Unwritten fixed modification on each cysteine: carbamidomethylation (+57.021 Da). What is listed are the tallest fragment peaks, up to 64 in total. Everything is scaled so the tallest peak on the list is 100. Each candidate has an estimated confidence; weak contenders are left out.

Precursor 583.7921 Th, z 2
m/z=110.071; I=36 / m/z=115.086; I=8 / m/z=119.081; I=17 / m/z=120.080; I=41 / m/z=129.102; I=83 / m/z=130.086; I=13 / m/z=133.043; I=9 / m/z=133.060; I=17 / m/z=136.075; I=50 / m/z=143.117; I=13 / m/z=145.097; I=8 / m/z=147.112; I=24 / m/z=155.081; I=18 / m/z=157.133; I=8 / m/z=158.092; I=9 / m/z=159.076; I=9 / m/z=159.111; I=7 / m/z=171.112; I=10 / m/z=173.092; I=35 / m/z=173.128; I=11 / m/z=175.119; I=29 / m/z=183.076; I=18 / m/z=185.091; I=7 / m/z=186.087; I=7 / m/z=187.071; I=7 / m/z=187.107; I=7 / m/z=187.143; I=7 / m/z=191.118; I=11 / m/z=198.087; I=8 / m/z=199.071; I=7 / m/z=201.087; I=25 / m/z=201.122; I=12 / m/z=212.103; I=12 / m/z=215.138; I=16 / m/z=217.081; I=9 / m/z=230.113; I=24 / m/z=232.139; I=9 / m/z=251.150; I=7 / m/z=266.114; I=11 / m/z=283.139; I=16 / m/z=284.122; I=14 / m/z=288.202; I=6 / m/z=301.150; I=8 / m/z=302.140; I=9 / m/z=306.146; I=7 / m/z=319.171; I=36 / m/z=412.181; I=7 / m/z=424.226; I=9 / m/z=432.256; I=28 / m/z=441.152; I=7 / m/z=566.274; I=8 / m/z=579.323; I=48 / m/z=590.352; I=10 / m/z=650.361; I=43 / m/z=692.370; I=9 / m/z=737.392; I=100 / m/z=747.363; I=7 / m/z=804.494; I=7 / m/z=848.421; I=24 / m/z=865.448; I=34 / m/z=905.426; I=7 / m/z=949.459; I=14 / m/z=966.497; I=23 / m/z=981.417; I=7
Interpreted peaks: 175.119 = y1 +R | 232.139 = y2 +G | 319.171 = y3 +S | 432.256 = y4 +L | 579.323 = y5 +F | 650.361 = y6 +A | 737.392 = y7 +S | 865.448 = y8 +Q | 966.497 = y9 +T | 201.087 = b2 +EA | 158.092 = y1-NH3 | 424.226 = y8-H2O++ | 183.076 = b2-H2O | 284.122 = b3-H2O | 412.181 = b4-H2O | 173.092 = a2 | 159.076 = int SA | 173.128 = int LS-CO | 201.122 = int LS | 212.103 = int TQ-H2O | 230.113 = int TQ | 283.139 = int ATQ-H2O | 301.150 = int ATQ | 306.146 = int SAF | 120.080 = imm. F
Interpretation: EATQSAFLSGR (confident, 99%)
Elemental formula: C49H79N15O18
Theoretical neutral mass: 1165.5728 Da
Intensity explained: 53%
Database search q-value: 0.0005
Neutral mass: 1165.570 Da
Peptide ends: one end was not made by the enzyme
Order not shown by the fragments: E1-A2

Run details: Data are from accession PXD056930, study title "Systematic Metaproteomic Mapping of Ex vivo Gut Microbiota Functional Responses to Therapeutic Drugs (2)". Conditions of this sample: organism: human gut metagenome; material: feces (ex vivo cultured gut microbiota). Proteins were proteolysed with trypsin. Instrument: Orbitrap Exploris 480 (fragmentation by HCD).